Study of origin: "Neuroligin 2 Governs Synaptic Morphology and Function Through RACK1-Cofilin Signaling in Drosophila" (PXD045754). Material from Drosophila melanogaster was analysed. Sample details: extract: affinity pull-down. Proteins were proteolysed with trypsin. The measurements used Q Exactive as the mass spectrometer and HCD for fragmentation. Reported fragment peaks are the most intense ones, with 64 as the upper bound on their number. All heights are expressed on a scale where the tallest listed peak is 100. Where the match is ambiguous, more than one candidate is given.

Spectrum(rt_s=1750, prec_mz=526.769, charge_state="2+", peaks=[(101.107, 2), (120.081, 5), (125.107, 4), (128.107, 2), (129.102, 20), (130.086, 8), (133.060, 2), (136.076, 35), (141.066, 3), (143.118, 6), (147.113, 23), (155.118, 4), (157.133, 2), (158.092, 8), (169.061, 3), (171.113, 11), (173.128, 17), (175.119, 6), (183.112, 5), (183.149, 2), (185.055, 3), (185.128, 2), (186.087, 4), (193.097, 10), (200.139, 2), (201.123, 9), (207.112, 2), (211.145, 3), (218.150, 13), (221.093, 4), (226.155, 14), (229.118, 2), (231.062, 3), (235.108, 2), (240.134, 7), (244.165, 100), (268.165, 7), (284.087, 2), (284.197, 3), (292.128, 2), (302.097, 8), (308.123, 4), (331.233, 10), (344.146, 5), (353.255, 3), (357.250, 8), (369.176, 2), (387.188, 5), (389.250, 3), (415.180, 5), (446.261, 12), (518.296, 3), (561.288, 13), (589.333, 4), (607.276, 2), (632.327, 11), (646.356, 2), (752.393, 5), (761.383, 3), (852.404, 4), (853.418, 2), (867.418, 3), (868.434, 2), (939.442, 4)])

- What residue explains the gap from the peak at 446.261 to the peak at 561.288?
  The gap is 115.027, which matches asparagine (N) with deamidation, residue mass 115.027.

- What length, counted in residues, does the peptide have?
  It has 10 residues.

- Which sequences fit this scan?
  LSGYAN(+0.98)DLAK (0.99)

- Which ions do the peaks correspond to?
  [(101.107, "immonium K"), (129.102, "y1-H2O"), (130.086, "y1-NH3"), (136.076, "immonium Y"), (147.113, "y1"), (173.128, "a2"), (183.112, "b2-H2O"), (200.139, "y2-H2O"), (201.123, "b2"), (218.150, "y2"), (240.134, "b3-H2O"), (292.128, "internal GYA"), (302.097, "internal AN(+0.98)D"), (308.123, "internal SGY"), (331.233, "y3"), (344.146, "internal N(+0.98)DL"), (415.180, "internal AN(+0.98)DL"), (446.261, "y4"), (561.288, "y5"), (607.276, "b6"), (632.327, "y6"), (852.404, "y8"), (939.442, "y9")]

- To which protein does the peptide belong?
  Ferritin light chain (Fer2LCH, Q9VA83), residues 197 to 206.

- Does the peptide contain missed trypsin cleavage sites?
  No.

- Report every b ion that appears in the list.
  b2 and b6.